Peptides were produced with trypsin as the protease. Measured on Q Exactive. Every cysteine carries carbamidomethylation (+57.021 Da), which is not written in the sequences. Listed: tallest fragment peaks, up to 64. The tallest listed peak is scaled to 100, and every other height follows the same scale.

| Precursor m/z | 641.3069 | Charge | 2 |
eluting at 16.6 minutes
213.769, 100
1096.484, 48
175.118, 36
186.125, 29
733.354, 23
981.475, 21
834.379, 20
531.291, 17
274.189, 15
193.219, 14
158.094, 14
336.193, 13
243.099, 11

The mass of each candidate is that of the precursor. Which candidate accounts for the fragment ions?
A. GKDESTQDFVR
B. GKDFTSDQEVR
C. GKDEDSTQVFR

B, sequence GKDFTSDQEVR.

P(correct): 0.99
Peaks accounted for:
- 175.118: y1
- 274.189: y2
- 531.291: y4
- 733.354: y6
- 834.379: y7
- 981.475: y8
- 1096.484: y9
- 186.125: b2
- 158.094: y1-NH3